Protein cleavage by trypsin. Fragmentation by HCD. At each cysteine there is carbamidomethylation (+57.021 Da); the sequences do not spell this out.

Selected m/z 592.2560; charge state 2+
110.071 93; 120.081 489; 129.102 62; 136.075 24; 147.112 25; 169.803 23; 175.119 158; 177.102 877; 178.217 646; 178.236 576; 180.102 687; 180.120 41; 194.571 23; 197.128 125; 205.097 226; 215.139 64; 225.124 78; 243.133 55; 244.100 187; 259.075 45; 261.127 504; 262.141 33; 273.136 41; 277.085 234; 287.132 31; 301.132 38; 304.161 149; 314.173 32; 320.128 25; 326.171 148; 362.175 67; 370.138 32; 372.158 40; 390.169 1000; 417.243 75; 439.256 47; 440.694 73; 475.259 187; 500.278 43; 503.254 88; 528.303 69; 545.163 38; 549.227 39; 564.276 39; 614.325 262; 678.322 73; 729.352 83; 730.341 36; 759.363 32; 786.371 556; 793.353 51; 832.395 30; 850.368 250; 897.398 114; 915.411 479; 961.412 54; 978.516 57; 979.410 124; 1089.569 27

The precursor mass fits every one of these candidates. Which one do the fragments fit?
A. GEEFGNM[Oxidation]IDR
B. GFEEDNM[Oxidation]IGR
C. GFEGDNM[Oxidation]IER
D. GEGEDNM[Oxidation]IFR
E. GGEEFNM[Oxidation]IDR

C fits best.

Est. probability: 99%
Interpreted peaks: y_1 at 175.119, y_2 at 304.161, y_3 at 417.243, y_4 at 564.276, y_5 at 678.322, y_6 at 793.353, y_7 at 850.368, y_8 at 979.410, b_2 at 205.097, y_2-NH3 at 287.132, y_4-CH4SO at 500.278, y_5-CH4SO at 614.325, y_6-CH4SO at 729.352, y_7-CH4SO at 786.371, y_8-CH4SO at 915.411, y_8-H2O at 961.412, a_2 at 177.102, internal M[Oxidation]IE-H2O at 372.158, internal M[Oxidation]IE at 390.169, Imm-F at 120.081